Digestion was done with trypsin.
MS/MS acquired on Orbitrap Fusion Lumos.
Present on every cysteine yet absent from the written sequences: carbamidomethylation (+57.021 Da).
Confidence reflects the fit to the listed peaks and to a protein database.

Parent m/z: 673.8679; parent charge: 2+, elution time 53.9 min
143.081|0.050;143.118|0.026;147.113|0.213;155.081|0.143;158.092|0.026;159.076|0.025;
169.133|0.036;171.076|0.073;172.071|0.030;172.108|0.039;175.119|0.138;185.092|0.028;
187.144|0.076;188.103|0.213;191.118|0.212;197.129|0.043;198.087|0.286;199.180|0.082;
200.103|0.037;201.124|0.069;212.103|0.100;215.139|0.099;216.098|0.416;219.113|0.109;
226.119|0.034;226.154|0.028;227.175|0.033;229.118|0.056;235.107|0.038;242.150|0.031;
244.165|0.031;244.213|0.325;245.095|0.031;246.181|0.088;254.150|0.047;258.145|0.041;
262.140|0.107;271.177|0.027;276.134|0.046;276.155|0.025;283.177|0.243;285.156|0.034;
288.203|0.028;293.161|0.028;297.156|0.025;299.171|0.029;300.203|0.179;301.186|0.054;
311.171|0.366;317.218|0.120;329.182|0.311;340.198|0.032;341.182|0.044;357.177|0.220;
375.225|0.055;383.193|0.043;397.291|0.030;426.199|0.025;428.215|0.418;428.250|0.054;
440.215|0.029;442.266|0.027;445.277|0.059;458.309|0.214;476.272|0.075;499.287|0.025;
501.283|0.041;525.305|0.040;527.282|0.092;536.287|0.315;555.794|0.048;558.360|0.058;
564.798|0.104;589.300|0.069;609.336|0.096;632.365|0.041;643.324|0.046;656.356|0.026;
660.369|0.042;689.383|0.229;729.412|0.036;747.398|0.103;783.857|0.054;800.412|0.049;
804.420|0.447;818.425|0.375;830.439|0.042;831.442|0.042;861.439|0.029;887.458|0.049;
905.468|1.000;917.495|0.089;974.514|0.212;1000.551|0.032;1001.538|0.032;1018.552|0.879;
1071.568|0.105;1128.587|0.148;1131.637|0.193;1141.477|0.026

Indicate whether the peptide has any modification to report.
The answer is no.

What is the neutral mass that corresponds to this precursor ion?
Computed: 1345.721 Da. Method: (m/z − 1.00728) × 2.

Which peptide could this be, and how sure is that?
#1 NTIITGSSDGIIR, probability 99%

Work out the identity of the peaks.
y1-NH3 at 158.092; int TG at 159.076; y1 at 175.119; int TI-CO at 187.144; a2 at 188.103; int TI-H2O at 197.129; b2-H2O at 198.087; int II-CO at 199.180; int TI at 215.139; b2 at 216.098; int II at 227.175; y2-NH3 at 271.177; y2 at 288.203; a3 at 301.186; b3-H2O at 311.171; b3 at 329.182; b4 at 442.266; y4 at 458.309; b5-H2O at 525.305; y6 at 660.369; y7 at 747.398; y8 at 804.420; y9-H2O at 887.458; y9 at 905.468; y10-H2O at 1000.551; y10 at 1018.552; y11 at 1131.637

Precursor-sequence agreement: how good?
The deviation from the calculated m/z of 673.8673 is +0.8 ppm.

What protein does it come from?
WD repeat-containing protein (EHI_006060, C4M2P0), residues 241 to 253.